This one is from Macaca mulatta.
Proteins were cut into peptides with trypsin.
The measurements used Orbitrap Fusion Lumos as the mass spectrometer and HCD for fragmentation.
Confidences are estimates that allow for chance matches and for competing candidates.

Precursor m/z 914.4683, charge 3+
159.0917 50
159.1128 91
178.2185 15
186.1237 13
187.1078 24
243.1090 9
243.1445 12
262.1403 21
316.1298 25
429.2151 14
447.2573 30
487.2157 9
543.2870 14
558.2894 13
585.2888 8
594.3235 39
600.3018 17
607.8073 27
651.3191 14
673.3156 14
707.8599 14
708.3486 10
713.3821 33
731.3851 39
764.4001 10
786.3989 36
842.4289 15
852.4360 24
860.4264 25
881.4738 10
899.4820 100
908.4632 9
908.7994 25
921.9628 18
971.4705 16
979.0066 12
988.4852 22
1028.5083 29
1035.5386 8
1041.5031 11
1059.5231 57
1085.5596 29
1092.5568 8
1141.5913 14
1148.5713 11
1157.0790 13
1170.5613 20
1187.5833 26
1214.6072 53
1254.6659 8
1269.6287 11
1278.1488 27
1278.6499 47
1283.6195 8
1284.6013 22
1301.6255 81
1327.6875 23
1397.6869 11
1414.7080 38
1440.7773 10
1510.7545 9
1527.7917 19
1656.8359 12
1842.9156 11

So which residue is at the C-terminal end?
K (lysine).

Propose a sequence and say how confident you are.
SVGGKEDLIWELLNQAQEHFGKDK (confident, 99%)

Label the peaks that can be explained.
y2+: 262.14
y4+: 447.26
y5+: 594.32
y6+: 731.39
y7+: 860.43
y8+: 988.49
y9+: 1059.52
y10+: 1187.58
y11+: 1301.63
y11++: 651.32
y12+: 1414.71
y12++: 707.86
y13+: 1527.79
y13++: 764.40
y14+: 1656.84
y15+: 1842.92
y15++: 921.96
y18++: 1092.56
y19++: 1157.08
y22++: 1278.15
y22+++: 852.44
b2+: 187.11
b6+: 558.29
b7+: 673.32
b8+: 786.40
b9+: 899.48
b10+: 1085.56
b10++: 543.29
b11+: 1214.61
b11++: 607.81
b12+: 1327.69
b13+: 1440.78
y9-H2O+: 1041.50
y10-NH3+: 1170.56
y10-H2O++: 585.29
y11-H2O+: 1283.62
y11-NH3+: 1284.60
y12-NH3+: 1397.69
y13-NH3+: 1510.75
y19-NH3++: 1148.57
y22-NH3++: 1269.63
b9-H2O+: 881.47
a2+: 159.11
precursor-H2O+++: 908.46
precursor-NH3+++: 908.80
internal-GK: 186.12
internal-NQ: 243.11
internal-GGK: 243.14
internal-WE: 316.13
internal-IWE: 429.22
W immonium: 159.09
y22++ iso1: 1278.65